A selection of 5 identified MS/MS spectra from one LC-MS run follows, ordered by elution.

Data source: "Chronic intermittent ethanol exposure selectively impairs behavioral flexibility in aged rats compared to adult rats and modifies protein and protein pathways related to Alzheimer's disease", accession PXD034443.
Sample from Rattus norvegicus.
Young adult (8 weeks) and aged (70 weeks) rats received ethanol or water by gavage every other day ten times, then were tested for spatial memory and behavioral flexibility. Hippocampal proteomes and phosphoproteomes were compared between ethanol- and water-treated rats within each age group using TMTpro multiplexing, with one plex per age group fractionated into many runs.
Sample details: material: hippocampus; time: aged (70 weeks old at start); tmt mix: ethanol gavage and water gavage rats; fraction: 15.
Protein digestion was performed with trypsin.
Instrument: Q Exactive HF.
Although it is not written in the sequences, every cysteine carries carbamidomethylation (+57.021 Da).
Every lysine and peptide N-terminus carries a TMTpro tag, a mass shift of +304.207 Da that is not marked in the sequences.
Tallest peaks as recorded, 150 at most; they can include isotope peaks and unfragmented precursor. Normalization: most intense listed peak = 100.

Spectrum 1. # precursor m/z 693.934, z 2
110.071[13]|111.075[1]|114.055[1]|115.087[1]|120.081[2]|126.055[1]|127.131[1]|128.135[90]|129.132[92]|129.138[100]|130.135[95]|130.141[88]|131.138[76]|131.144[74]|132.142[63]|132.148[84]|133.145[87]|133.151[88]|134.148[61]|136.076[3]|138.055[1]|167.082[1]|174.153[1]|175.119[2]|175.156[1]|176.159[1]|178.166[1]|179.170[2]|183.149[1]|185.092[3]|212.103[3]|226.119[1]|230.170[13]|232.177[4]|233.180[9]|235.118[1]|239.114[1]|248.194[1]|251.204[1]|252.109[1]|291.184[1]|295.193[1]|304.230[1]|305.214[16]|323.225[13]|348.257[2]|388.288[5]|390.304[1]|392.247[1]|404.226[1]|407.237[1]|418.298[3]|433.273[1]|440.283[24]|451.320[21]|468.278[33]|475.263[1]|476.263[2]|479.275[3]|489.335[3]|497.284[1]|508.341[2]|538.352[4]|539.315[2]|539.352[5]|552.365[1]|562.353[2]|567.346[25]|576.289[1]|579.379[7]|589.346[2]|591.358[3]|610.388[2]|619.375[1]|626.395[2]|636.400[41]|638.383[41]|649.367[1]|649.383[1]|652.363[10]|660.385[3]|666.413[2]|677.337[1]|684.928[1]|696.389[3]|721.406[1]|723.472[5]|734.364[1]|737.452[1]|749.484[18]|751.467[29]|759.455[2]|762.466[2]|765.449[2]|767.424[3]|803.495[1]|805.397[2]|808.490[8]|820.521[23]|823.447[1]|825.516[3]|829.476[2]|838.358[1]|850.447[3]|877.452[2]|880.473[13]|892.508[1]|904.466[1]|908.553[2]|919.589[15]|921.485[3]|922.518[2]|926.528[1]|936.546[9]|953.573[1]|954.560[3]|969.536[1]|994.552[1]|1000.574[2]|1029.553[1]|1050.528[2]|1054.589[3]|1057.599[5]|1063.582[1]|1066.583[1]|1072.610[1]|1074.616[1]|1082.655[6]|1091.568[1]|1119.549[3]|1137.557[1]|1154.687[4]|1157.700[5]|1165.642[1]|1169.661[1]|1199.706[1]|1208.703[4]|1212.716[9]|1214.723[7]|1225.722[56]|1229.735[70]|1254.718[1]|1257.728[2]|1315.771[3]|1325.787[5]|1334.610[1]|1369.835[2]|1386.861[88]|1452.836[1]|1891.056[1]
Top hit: YVAIGQK (prob. 99%)
PTMs: only the fixed ones
Residues whose order the peaks leave open: none
Peak annotations: reporter = 127.13, reporter = 128.14, reporter = 129.13, reporter = 129.14, reporter = 130.14, reporter = 130.14, reporter = 131.14, reporter = 131.14, reporter = 132.14, reporter = 132.15, reporter = 133.15, reporter = 133.15, reporter = 134.15, Y immonium = 136.08, tag ion = 305.21, a1 = 440.28, y1 = 451.32, b1 = 468.28, a2 = 539.35, y2-NH3 = 562.35, b2 = 567.35, y2 = 579.38, a3 = 610.39, y3-NH3 = 619.38, y3 = 636.40, b3 = 638.38, prec-H2O++ = 684.93, a4 = 723.47, y4 = 749.48, b4 = 751.47, y5-NH3 = 803.50, b5 = 808.49, y5 = 820.52, a6 = 908.55, y6 = 919.59, b6 = 936.55, prec = 1386.86

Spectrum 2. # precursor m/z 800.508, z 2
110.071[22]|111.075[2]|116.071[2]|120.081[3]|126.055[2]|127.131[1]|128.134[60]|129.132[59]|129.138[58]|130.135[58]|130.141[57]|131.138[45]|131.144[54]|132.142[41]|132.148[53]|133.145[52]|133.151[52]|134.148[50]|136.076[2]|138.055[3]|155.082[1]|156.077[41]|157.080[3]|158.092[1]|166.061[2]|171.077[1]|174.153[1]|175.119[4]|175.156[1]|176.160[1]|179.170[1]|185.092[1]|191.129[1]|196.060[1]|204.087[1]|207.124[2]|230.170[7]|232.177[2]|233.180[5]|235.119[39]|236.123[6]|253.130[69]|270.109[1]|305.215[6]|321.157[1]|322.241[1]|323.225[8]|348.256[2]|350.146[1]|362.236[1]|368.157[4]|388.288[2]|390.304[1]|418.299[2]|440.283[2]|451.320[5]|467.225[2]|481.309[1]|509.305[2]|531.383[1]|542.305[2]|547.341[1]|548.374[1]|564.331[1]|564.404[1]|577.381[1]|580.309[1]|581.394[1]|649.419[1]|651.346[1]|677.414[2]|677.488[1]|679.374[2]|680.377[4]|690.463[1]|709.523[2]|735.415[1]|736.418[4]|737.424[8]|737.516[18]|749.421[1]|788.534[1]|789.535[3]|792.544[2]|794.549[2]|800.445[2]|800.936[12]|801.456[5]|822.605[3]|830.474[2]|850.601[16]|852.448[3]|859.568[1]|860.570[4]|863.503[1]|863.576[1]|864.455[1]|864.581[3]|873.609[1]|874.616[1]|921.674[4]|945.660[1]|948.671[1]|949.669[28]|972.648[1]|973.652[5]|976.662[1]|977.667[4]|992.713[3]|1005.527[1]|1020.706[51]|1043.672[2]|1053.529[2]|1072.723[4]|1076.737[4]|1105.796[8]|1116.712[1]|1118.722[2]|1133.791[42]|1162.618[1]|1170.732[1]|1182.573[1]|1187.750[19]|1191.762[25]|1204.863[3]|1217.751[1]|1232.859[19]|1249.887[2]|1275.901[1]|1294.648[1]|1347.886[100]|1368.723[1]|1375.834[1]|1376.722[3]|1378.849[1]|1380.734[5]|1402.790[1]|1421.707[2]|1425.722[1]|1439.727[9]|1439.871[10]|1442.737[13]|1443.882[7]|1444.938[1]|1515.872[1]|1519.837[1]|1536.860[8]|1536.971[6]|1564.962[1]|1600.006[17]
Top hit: KLVAIVDPH (prob. 99%)
PTMs: only the fixed ones
Residues whose order the peaks leave open: none
Peak annotations: H immonium = 110.07, H immonium M+1 = 111.08, reporter = 127.13, reporter = 128.13, reporter = 129.13, reporter = 129.14, reporter = 130.14, reporter = 130.14, reporter = 131.14, reporter = 131.14, reporter = 132.14, reporter = 132.15, reporter = 133.15, reporter = 133.15, reporter = 134.15, y1 = 156.08, y1 M+1 = 157.08, y2-H2O = 235.12, y2-H2O M+1 = 236.12, y2 = 253.13, tag ion = 305.22, y3-H2O = 350.15, y3 = 368.16, y4 = 467.23, y5 = 580.31, y6 = 651.35, a1 = 709.52, b1 = 737.52, a2 = 822.61, b2 = 850.60, y8 = 863.50, a3 = 921.67, b3 = 949.67, a4 = 992.71, b4 = 1020.71, a5 = 1105.80, b5 = 1133.79, a6 = 1204.86, b6 = 1232.86, b7 = 1347.89, b8 = 1444.94, prec = 1600.01

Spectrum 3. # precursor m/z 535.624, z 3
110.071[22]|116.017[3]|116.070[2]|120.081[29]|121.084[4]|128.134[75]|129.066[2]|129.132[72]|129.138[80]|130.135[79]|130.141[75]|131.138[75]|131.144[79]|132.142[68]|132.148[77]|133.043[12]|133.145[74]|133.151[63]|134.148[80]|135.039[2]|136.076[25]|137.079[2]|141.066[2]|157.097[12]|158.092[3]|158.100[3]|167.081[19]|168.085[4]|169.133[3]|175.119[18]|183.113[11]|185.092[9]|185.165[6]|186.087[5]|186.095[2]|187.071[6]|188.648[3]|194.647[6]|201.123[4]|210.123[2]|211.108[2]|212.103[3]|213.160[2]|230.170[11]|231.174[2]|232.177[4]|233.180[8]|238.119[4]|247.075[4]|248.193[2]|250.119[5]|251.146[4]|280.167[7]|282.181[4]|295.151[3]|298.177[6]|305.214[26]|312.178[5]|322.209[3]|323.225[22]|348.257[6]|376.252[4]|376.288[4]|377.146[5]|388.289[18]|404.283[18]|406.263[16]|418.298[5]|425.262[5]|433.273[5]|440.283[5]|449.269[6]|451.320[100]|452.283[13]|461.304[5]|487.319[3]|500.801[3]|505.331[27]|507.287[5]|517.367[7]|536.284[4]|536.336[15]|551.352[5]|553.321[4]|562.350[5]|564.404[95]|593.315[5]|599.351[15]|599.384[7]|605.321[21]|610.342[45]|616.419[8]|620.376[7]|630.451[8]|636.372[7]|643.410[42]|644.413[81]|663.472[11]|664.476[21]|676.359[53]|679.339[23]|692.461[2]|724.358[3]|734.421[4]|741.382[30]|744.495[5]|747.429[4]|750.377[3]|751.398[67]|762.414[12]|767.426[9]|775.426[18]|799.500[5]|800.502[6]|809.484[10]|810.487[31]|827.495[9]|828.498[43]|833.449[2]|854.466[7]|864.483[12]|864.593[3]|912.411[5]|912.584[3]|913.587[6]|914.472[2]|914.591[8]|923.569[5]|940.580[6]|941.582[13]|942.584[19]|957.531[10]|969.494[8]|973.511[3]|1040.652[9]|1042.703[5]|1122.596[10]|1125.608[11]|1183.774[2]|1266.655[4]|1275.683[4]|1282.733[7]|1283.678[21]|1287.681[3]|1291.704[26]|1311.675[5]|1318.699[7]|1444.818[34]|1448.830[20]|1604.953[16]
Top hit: TVMDLMGQLHR (prob. 99%)
PTMs: only the fixed ones
From protein: Geranylgeranyl transferase type-2 subunit beta (Rabggtb, Q08603)
Residues: 55-65
Residues whose order the peaks leave open: none
Peak annotations: H immonium = 110.07, reporter = 128.13, reporter = 129.13, reporter = 129.14, reporter = 130.14, reporter = 130.14, reporter = 131.14, reporter = 131.14, reporter = 132.14, reporter = 132.15, reporter = 133.15, reporter = 133.15, reporter = 134.15, y1-NH3 = 158.09, y1 = 175.12, y2-NH3 = 295.15, tag ion = 305.21, y2 = 312.18, b1 = 406.26, y3 = 425.26, b2-H2O = 487.32, b2 = 505.33, y4 = 553.32, y5-NH3 = 593.32, y5 = 610.34, b3 = 636.37, y6-NH3 = 724.36, y6 = 741.38, b4 = 751.40, y7 = 854.47, b5 = 864.48, y8 = 969.49, b9-H2O = 1275.68

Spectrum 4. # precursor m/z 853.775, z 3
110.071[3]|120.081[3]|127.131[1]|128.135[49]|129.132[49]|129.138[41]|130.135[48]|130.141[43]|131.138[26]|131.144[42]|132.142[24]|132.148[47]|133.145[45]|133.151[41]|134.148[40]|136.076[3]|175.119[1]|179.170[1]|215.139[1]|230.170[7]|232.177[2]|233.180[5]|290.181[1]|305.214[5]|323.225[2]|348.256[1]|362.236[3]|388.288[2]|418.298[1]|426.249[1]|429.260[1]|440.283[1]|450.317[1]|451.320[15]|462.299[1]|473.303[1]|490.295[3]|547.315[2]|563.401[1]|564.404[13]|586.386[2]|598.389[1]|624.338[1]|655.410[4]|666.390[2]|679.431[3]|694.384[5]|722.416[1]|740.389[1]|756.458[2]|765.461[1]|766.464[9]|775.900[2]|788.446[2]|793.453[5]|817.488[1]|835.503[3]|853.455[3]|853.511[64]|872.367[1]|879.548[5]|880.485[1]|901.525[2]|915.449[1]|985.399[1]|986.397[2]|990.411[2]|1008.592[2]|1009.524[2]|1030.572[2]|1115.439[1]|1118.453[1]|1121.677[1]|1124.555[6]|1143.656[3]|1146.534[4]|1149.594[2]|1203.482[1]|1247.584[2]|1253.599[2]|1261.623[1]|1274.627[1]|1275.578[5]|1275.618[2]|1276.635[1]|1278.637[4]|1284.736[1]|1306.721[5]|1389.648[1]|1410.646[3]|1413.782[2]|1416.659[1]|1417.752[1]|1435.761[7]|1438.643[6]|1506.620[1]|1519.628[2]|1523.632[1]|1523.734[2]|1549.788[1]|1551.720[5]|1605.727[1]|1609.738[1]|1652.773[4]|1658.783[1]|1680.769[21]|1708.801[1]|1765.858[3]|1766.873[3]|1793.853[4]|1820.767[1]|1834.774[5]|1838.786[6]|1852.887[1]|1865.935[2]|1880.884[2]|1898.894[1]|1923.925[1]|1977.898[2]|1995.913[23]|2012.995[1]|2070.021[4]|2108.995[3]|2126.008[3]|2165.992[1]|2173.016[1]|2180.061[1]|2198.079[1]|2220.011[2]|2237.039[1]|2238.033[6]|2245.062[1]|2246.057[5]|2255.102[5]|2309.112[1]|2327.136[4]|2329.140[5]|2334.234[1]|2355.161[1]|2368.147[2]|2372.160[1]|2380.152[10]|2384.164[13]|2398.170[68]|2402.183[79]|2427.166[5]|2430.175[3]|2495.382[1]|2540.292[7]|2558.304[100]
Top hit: GQGFVSEDEYLEISDIK and a sodium ion in place of a proton (+21.982 Da), position not fixed by the fragments (prob. 90%)
From protein: Opioid-binding protein/cell adhesion molecule (Opcml, P32736)
Residues: 177-193
Peak annotations: F immonium = 120.08, reporter = 127.13, reporter = 128.14, reporter = 129.13, reporter = 129.14, reporter = 130.14, reporter = 130.14, reporter = 131.14, reporter = 131.14, reporter = 132.14, reporter = 132.15, reporter = 133.15, reporter = 133.15, reporter = 134.15, Y immonium = 136.08, tag ion = 305.21, b1 = 362.24, y1 = 451.32, a2 = 462.30, b2 = 490.30, b3 = 547.32, y2 = 564.40, a4 = 666.39, y3 = 679.43, b4 = 694.38, a5 = 765.46, y4 = 766.46, y10++ = 775.90, b5 = 793.45, y5 = 879.55, b6 = 880.49, y6 = 1008.59, b7 = 1009.52, y7 = 1121.68, b8 = 1124.56, a9 = 1247.58, b9 = 1275.58, y8 = 1284.74, a10 = 1410.65, y9-H2O = 1417.75, y9 = 1435.76, b10 = 1438.64, a11 = 1523.73, b11 = 1551.72, a12 = 1652.77, b12 = 1680.77, a13 = 1765.86, a13 M+1 = 1766.87, b13 = 1793.85, a14 = 1852.89, y13 = 1865.94, b14 = 1880.88, b15-H2O = 1977.90, b15 = 1995.91, y14 = 2013.00, y15 = 2070.02, b16 = 2109.00, y16-H2O = 2180.06, y16 = 2198.08

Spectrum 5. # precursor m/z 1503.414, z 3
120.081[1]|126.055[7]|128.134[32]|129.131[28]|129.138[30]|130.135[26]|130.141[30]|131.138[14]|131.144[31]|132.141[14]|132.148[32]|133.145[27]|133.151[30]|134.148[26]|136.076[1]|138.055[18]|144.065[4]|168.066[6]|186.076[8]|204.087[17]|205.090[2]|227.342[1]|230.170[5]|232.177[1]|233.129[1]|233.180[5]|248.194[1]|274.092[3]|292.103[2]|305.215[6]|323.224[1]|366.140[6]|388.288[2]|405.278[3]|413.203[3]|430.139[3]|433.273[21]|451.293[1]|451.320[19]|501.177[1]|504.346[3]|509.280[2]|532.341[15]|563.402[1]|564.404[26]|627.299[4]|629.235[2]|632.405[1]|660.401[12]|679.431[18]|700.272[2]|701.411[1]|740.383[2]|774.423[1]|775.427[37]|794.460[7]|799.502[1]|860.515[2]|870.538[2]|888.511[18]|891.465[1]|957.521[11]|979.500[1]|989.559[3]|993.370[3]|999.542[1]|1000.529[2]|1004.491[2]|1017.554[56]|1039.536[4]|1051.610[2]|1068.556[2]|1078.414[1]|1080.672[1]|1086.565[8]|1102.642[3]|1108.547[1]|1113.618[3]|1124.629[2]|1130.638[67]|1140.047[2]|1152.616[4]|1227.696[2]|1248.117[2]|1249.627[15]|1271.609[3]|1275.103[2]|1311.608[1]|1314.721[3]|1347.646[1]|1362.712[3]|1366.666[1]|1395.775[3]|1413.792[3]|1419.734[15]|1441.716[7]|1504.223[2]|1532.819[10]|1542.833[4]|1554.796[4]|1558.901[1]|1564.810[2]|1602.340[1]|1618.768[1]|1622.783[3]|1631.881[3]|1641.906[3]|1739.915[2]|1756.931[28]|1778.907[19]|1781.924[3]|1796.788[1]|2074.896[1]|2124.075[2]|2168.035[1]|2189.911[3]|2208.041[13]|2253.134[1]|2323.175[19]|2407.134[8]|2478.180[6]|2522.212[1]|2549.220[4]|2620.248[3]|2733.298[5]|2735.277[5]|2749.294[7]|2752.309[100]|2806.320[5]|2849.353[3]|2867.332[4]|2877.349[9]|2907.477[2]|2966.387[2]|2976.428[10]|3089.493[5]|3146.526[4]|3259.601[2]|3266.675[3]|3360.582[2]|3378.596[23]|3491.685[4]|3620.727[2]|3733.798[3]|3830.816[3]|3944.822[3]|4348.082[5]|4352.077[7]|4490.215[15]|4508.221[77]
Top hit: QVQDLELPSVEVDPCGDAQAAAEGAVLGLYEYDDLK with a sodium ion in place of a proton (+21.982 Da) (unlocalised) (prob. 90%)
From protein: Cytosol aminopeptidase (Lap3, Q68FS4)
Residues: 131-166
Peak annotations: reporter = 128.13, reporter = 129.13, reporter = 129.14, reporter = 130.14, reporter = 130.14, reporter = 131.14, reporter = 131.14, reporter = 132.14, reporter = 132.15, reporter = 133.15, reporter = 133.15, reporter = 134.15, Y immonium = 136.08, tag ion = 305.22, a1 = 405.28, int(PSVE) = 413.20, int(DPCG) = 430.14, b1 = 433.27, y1 = 451.32, a2 = 504.35, b2 = 532.34, y2 = 564.40, int(PSVEVD) = 627.30, a3 = 632.41, b3 = 660.40, y3 = 679.43, b4 = 775.43, y4 = 794.46, a5 = 860.52, b5 = 888.51, y5 = 957.52, a6 = 989.56, b6-H2O = 999.54, b6-NH3 = 1000.53, b6 = 1017.55, y6-H2O = 1068.56, y6 = 1086.57, a7 = 1102.64, b7-NH3 = 1113.62, b7 = 1130.64, b8 = 1227.70, y21++ = 1248.12, y7 = 1249.63, b9 = 1314.72, y8 = 1362.71, b10-H2O = 1395.78, b10 = 1413.79, y9 = 1419.73, y10 = 1532.82, b11 = 1542.83, y11 = 1631.88, b12 = 1641.91, b13-NH3 = 1739.92, b13 = 1756.93, b17 = 2208.04, b19 = 2407.13, b20 = 2478.18, b21 = 2549.22, b22 = 2620.25, y23-NH3 = 2735.28, b23 = 2749.29, y23 = 2752.31, b24 = 2806.32, a25 = 2849.35, y24 = 2867.33, b25 = 2877.35, y25 = 2966.39, b26 = 2976.43, b27 = 3089.49, b28 = 3146.53, b29 = 3259.60, y29-H2O = 3360.58, y29 = 3378.60, y30 = 3491.69, y31 = 3620.73, y32 = 3733.80, y33-H2O = 3830.82, b34 = 3944.82, prec = 4508.22